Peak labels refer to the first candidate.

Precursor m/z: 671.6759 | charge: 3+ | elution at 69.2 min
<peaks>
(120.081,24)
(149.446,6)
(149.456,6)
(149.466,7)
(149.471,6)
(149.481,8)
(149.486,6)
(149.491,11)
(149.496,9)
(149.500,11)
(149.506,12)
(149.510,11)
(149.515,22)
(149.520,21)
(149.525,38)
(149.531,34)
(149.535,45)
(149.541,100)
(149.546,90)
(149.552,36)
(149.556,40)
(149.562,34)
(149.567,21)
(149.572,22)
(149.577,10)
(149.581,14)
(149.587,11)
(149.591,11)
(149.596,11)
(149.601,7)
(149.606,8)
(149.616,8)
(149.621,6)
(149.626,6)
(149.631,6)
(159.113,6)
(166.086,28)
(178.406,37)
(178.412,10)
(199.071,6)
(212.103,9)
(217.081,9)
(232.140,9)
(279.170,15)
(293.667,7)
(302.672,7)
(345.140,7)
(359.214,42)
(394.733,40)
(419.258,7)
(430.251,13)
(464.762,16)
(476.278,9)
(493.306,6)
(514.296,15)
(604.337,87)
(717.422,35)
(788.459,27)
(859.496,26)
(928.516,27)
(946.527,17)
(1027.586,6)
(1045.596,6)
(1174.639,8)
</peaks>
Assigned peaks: 120.081 F immonium, 166.086 y1, 279.170 y2, 345.140 int. TAGD, 419.258 b1, 476.278 b2, 604.337 b3, 717.422 b4, 788.459 b5, 859.496 b6, 928.516 b7-H2O, 946.527 b7, 1027.586 b8-H2O, 1045.596 b8, 1174.639 b9
Peptide matches: {"[+304.2071]-NGQLAASVETAGDSELF": 0.99}
Modifications: a TMTpro tag on the N-terminus
Calculated monoisotopic mass: 2012.0023 Da
Source protein: Fascin (FSCN1, Q16658)
Location: 360-376
Precursor neutral mass: 2012.006 Da
Peptide ends: one end was not made by the enzyme
Order not fixed by the main ion series: T10-E15

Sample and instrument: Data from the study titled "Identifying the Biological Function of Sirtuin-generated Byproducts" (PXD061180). Biological source: Homo sapiens. Sample conditions: strain: HCT116; material: cell lysate; extract: soluble fraction after 48-58 °C heat gradient; multiplexed treatments: water control, O-acetyl-ADP-ribose, ADP-ribose, nicotinamide, NAD, AMP (1 mM each). The proteins had been digested by trypsin. Tandem mass spectra were obtained on Orbitrap Fusion Lumos by means of HCD fragmentation.